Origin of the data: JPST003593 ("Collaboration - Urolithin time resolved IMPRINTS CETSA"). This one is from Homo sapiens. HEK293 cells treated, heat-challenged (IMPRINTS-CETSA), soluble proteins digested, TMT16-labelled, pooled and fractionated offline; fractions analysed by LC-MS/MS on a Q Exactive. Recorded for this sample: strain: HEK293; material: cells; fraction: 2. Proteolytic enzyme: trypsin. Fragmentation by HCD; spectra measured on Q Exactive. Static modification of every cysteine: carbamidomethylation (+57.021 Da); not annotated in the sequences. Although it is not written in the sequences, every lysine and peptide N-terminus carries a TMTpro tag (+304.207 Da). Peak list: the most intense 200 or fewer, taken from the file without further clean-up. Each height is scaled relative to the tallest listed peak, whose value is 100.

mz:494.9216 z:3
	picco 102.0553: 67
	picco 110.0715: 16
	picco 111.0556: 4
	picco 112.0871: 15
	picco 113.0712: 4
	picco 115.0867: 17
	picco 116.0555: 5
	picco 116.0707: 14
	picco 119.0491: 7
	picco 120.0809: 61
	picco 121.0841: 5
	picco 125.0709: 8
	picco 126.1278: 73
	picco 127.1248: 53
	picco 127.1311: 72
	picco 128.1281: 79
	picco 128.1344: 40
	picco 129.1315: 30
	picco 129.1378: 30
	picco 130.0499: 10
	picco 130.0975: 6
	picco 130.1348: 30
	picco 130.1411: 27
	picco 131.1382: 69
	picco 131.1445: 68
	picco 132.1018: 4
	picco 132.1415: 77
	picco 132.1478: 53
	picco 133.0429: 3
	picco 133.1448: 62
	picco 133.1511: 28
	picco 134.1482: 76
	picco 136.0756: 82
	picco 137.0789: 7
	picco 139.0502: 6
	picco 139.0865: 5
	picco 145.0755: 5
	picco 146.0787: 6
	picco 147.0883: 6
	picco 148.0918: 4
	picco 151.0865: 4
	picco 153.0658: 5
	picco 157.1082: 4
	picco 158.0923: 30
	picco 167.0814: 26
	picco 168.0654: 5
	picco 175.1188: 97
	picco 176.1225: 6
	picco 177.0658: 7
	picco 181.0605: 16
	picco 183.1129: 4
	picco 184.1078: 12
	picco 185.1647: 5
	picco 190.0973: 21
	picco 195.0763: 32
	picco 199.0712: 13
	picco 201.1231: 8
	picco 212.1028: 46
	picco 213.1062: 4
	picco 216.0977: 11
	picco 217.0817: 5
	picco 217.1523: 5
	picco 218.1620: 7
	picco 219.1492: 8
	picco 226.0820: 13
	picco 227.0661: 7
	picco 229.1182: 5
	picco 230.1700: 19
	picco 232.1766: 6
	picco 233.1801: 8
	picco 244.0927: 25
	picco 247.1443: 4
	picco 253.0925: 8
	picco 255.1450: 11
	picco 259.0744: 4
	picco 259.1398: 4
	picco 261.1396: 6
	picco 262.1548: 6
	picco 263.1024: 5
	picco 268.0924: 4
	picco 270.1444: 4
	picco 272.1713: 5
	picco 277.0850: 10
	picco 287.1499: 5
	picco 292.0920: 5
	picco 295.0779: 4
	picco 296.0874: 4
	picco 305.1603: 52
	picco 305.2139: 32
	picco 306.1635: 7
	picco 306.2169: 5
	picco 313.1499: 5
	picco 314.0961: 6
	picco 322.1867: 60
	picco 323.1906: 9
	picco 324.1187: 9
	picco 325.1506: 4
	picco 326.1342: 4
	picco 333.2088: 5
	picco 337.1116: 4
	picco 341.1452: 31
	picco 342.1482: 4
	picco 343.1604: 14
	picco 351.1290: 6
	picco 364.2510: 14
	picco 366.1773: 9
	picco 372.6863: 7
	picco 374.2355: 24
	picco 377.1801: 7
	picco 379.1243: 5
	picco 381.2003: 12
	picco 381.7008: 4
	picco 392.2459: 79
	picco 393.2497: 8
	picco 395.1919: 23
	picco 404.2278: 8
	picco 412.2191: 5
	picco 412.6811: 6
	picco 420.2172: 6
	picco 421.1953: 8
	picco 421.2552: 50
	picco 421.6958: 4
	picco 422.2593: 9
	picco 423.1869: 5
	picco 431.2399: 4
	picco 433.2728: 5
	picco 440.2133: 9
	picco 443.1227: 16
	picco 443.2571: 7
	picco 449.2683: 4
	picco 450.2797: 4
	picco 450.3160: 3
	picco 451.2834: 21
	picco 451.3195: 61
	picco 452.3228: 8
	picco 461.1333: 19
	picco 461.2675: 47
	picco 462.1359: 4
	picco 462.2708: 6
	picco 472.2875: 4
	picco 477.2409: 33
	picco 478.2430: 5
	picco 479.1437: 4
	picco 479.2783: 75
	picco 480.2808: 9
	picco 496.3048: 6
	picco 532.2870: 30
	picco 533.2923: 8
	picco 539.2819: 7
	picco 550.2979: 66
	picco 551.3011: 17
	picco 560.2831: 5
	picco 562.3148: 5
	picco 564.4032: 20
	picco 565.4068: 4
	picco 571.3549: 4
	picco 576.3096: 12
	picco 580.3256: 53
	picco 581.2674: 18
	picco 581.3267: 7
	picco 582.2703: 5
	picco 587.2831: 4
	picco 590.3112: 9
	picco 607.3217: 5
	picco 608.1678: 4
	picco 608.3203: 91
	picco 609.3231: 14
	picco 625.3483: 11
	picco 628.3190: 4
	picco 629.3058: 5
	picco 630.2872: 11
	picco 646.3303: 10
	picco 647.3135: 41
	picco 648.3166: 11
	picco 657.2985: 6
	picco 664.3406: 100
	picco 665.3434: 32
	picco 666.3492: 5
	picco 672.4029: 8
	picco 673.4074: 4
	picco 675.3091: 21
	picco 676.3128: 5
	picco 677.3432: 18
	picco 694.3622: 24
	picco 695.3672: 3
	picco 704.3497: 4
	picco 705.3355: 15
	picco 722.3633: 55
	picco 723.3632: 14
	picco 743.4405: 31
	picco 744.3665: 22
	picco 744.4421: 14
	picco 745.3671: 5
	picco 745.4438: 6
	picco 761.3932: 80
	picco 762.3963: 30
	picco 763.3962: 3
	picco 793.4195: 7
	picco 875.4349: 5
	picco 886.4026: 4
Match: SSENPNEVFR
Match probability: 99%
Chemical formula: C57[13C]7H100N16[15N]2O22 | Mass error: -0.4 ppm | Protein match: Ubiquitin carboxyl-terminal hydrolase 5 (USP5, P45974) | Observed mass: 1481.743 Da
Peak assignments: [(102.0553, "immonium E"), (112.0871, "immonium R-NH3"), (120.0809, "immonium F"), (121.0841, "immonium F+i"), (126.1278, "tag reporter"), (127.1248, "tag reporter"), (127.1311, "tag reporter"), (128.1281, "tag reporter"), (128.1344, "tag reporter"), (129.1315, "tag reporter"), (129.1378, "tag reporter"), (130.1348, "tag reporter"), (130.1411, "tag reporter"), (131.1382, "tag reporter"), (131.1445, "tag reporter"), (132.1415, "tag reporter"), (132.1478, "tag reporter"), (133.1448, "tag reporter"), (133.1511, "tag reporter"), (134.1482, "tag reporter"), (157.1082, "y1-H2O"), (158.0923, "y1-NH3"), (175.1188, "y1"), (176.1225, "y1+i"), (184.1078, "int NP-CO"), (199.0712, "int SE-H2O"), (201.1231, "int EV-CO"), (212.1028, "int NP"), (213.1062, "int NP+i"), (216.0977, "int EN-CO"), (217.0817, "int SE"), (219.1492, "int VF-CO"), (226.0820, "int EN-H2O"), (229.1182, "int EV"), (244.0927, "int EN"), (247.1443, "int VF"), (305.1603, "y2-NH3"), (305.2139, "whole tag"), (306.1635, "y2-NH3+i"), (306.2169, "whole tag+i"), (322.1867, "y2"), (323.1906, "y2+i"), (325.1506, "int NEV-H2O"), (341.1452, "int ENP"), (342.1482, "int ENP+i"), (343.1604, "int NEV"), (364.2510, "a1"), (372.6863, "y6-NH3^2"), (381.2003, "y6^2"), (381.7008, "y6^2+i"), (392.2459, "b1"), (393.2497, "b1+i"), (404.2278, "y3-NH3"), (421.2552, "y3"), (422.2593, "y3+i"), (440.2133, "int PNEV"), (451.2834, "a2"), (461.2675, "b2-H2O"), (462.2708, "b2-H2O+i"), (479.2783, "b2"), (480.2808, "b2+i"), (532.2870, "y4-H2O"), (533.2923, "y4-H2O+i"), (550.2979, "y4"), (551.3011, "y4+i"), (580.3256, "a3"), (581.3267, "a3+i"), (587.2831, "int PNEVF"), (590.3112, "b3-H2O"), (608.3203, "b3"), (609.3231, "b3+i"), (646.3303, "y5-H2O"), (647.3135, "y5-NH3"), (648.3166, "y5-NH3+i"), (664.3406, "y5"), (665.3434, "y5+i"), (666.3492, "y5+2i"), (704.3497, "b4-H2O"), (705.3355, "b4-NH3"), (722.3633, "b4"), (723.3632, "b4+i"), (744.3665, "y6-NH3"), (745.3671, "y6-NH3+i"), (761.3932, "y6"), (762.3963, "y6+i"), (763.3962, "y6+2i"), (875.4349, "y7")]